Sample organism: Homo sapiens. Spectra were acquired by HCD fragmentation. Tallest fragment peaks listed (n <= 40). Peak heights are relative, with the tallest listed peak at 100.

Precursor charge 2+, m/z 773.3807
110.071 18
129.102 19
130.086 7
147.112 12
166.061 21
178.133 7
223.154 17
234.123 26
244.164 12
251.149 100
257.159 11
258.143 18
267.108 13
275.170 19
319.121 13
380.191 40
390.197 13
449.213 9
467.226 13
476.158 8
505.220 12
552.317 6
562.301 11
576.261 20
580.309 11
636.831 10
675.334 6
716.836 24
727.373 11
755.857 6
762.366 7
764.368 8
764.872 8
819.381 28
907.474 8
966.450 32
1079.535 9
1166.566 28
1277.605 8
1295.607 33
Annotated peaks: y1 +K = 147.112, y2 +Q = 275.170, y3 +D = 390.197, y4 +D = 505.220, y5 +A = 576.261, y6 +V = 675.334, y7 +S = 762.366, y8 +G = 819.381, y9 +F = 966.450, y10 +L = 1079.535, y11 +S = 1166.566, y12 +E = 1295.607, y13++ +H = 716.836, b2 +LH = 251.149, b3 +E = 380.191, b4 +S = 467.226, b5 +L = 580.309, b6 +F = 727.373, y1-H2O = 129.102, y1-NH3 = 130.086, y2-H2O = 257.159, y2-NH3 = 258.143, y12-H2O = 1277.605, b4-H2O = 449.213, b5-H2O = 562.301, a2 = 223.154, precursor-H2O++ = 764.368, precursor-NH3++ = 764.872, int. HE = 267.108, Imm-H = 110.071
Possible peptides:
* LHESLFGSVADDQK (99%)
Chemical formula: C67H104N18O24
Monoisotopic mass: 1544.7471 Da
Residues whose order the peaks leave open: none